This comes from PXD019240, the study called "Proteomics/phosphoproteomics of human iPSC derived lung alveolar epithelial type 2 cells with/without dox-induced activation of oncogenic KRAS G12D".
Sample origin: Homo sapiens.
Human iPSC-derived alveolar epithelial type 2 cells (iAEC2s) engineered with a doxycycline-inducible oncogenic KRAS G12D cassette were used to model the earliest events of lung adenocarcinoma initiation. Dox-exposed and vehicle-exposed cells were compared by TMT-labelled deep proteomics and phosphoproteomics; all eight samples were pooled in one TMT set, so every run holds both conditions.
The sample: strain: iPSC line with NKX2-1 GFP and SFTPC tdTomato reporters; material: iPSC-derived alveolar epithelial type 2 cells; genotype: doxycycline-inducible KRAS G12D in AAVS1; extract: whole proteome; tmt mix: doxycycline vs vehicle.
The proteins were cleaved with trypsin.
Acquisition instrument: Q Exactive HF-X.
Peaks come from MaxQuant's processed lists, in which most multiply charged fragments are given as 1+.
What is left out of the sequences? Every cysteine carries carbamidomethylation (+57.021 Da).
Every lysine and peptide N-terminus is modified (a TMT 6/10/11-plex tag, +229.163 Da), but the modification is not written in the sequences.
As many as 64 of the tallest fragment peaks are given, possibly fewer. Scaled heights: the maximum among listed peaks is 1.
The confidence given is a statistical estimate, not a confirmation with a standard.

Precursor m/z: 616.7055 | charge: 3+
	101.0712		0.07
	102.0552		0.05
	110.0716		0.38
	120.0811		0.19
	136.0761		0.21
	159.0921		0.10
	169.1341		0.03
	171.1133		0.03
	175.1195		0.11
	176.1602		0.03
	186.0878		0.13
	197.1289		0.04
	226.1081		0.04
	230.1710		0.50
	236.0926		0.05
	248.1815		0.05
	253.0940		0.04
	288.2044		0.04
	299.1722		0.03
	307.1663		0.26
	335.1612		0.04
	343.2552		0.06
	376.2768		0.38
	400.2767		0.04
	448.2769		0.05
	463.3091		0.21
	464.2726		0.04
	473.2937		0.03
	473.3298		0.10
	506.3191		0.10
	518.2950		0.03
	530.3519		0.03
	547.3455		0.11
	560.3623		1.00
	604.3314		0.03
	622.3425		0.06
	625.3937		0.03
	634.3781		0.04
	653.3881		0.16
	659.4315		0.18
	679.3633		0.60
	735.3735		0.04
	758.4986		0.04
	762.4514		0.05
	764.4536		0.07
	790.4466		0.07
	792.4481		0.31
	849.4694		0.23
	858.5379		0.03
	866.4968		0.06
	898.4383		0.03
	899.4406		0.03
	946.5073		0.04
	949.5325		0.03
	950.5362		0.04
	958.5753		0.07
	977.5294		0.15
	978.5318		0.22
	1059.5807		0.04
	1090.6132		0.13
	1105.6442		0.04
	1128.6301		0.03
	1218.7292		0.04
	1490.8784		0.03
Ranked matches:
- SFTGGLGQLVVPSK (confidence 99%)
Elemental formula: C79[13C]8H144N18[15N]2O23
Calculated monoisotopic mass: 1847.0922 Da
Mass error: +1.3 ppm
Explained intensity: 59%
Backbone bonds with an ion: 11 of 13
From protein: TSC22 domain family protein 4 (TSC22D4, Q9Y3Q8)
Residues: 165-178
Observed mass: 1847.095 Da
Order taken from the database: S1-F2, T3-G4
Assignments:
	101.0712		0.07 "imm. Q"
	102.0552		0.05 "unknown"
	110.0716		0.38 "unknown"
	120.0811		0.19 "imm. F"
	136.0761		0.21 "unknown"
	159.0921		0.10 "unknown"
	169.1341		0.03 "internal VP-CO"
	171.1133		0.03 "internal GL"
	175.1195		0.11 "unknown"
	176.1602		0.03 "unknown"
	186.0878		0.13 "internal GQ"
	197.1289		0.04 "internal VP"
	226.1081		0.04 "unknown"
	230.1710		0.50 "intact tag"
	236.0926		0.05 "unknown"
	248.1815		0.05 "unknown"
	253.0940		0.04 "unknown"
	288.2044		0.04 "unknown"
	299.1722		0.03 "internal LGQ"
	307.1663		0.26 "unknown"
	335.1612		0.04 "unknown"
	343.2552		0.06 "unknown"
	376.2768		0.38 "y1+"
	400.2767		0.04 "unknown"
	448.2769		0.05 "unknown"
	463.3091		0.21 "y2+"
	464.2726		0.04 "b2+"
	473.2937		0.03 "unknown"
	473.3298		0.10 "unknown"
	506.3191		0.10 "unknown"
	518.2950		0.03 "unknown"
	530.3519		0.03 "unknown"
	547.3455		0.11 "unknown"
	560.3623		1.00 "y3+"
	604.3314		0.03 "b4-H2O+"
	622.3425		0.06 "b4+"
	625.3937		0.03 "unknown"
	634.3781		0.04 "unknown"
	653.3881		0.16 "unknown"
	659.4315		0.18 "y4+"
	679.3633		0.60 "b5+"
	735.3735		0.04 "unknown"
	758.4986		0.04 "y5+"
	762.4514		0.05 "unknown"
	764.4536		0.07 "a6+"
	790.4466		0.07 "unknown"
	792.4481		0.31 "b6+"
	849.4694		0.23 "b7+"
	858.5379		0.03 "unknown"
	866.4968		0.06 "unknown"
	898.4383		0.03 "unknown"
	899.4406		0.03 "unknown"
	946.5073		0.04 "unknown"
	949.5325		0.03 "a8+"
	950.5362		0.04 "unknown"
	958.5753		0.07 "unknown"
	977.5294		0.15 "b8+"
	978.5318		0.22 "unknown"
	1059.5807		0.04 "unknown"
	1090.6132		0.13 "b9+"
	1105.6442		0.04 "unknown"
	1128.6301		0.03 "unknown"
	1218.7292		0.04 "unknown"
	1490.8784		0.03 "unknown"